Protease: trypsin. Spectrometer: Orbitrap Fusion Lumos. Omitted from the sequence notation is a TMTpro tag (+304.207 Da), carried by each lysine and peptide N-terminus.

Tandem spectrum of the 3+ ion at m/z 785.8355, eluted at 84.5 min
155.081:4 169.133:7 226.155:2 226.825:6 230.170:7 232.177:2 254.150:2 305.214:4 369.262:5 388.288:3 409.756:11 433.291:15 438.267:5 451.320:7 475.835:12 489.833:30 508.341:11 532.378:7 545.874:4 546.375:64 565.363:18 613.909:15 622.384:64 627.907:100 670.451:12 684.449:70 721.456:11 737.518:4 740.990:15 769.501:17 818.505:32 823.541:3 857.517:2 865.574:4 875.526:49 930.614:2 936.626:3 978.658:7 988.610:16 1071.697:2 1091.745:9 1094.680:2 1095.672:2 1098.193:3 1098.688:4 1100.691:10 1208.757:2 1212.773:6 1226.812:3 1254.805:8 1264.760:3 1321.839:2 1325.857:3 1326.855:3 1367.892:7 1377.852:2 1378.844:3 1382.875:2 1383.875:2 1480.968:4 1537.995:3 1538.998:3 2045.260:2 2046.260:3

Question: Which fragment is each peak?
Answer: 451.320 y1 +K, 508.341 y2 +G, 565.363 y3 +G, 622.384 y4 +G, 721.456 y5 +V, 818.505 y6 +P, 409.756 y6^2, 875.526 y7 +G, 438.267 y7^2, 988.610 y8 +L, 1264.760 y10 +YL, 1377.852 y11 +L, 737.518 b1 +K, 369.262 b1^2, 865.574 b2 +Q, 433.291 b2^2, 978.658 b3 +I, 489.833 b3^2, 1091.745 b4 +L, 546.375 b4^2, 1254.805 b5 +Y, 627.907 b5^2, 1367.892 b6 +L, 684.449 b6^2, 1480.968 b7 +L, 740.990 b7^2, 1537.995 b8 +G, 769.501 b8^2, 1226.812 a5, 155.081 int(GP), 254.150 int(GPV), 305.214 intact tag, 1538.998 b8 13C

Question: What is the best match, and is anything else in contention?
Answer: KQILYLLGPVGGGK 99%

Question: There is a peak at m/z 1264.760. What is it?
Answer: The ion y10 gives the peak at m/z 1264.760; it corresponds to the last 10 residues (YLLGPVGGGK), charge 1+.

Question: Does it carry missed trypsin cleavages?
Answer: The chain stayed uncut after K1, which makes 1.

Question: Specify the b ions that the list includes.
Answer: b1, b2, b3, b4, b5, b6, b7 and b8.

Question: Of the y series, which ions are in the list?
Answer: y1, y2, y3, y4, y5, y6, y7, y8, y10 and y11.